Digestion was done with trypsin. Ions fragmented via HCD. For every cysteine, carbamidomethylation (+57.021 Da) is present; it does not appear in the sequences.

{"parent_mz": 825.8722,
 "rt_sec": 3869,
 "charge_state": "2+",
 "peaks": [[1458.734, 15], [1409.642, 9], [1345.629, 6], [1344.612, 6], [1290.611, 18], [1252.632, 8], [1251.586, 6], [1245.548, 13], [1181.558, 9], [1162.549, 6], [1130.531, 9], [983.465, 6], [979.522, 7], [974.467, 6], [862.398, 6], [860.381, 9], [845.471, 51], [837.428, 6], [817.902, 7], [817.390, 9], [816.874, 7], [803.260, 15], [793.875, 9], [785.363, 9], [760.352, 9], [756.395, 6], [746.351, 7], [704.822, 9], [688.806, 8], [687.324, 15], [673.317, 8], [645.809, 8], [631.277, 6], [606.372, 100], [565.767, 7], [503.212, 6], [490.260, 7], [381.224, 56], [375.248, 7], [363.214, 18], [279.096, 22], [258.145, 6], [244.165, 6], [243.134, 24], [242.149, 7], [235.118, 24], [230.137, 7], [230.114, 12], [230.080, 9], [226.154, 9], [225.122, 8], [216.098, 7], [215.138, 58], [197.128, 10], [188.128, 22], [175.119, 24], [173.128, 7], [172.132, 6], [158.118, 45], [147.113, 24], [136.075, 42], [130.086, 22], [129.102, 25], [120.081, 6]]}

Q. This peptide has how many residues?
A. The peptide is 13 residues long.

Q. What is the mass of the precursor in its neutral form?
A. By the relation M = (m/z − 1.00728) × 2, M is 1649.730 Da.

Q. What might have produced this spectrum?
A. EIYDFM(ox)DDPKPHK - 99%

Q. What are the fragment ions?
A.
* 120.081 = F immonium
* 129.102 = y1-H2O
* 130.086 = y1-NH3
* 136.075 = Y immonium
* 147.113 = y1
* 215.138 = a2
* 225.122 = b2-H2O
* 226.154 = int(PK)
* 235.118 = int(PH)
* 243.134 = b2
* 279.096 = int(YD)
* 363.214 = y3-H2O
* 381.224 = y3
* 503.212 = b4-H2O
* 565.767 = y9²⁺
* 606.372 = y5
* 793.875 = p-CH4SO²⁺
* 816.874 = p-H2O²⁺
* 983.465 = y8
* 1130.531 = y9
* 1181.558 = y10-CH4SO
* 1245.548 = y10
* 1344.612 = y11-CH4SO

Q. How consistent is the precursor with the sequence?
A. The calculated m/z is 825.8771, so the error is -5.9 ppm.

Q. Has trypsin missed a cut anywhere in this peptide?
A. Missed cleavages: none.

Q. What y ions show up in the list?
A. y1, y3, y5, y8, y9 and y10.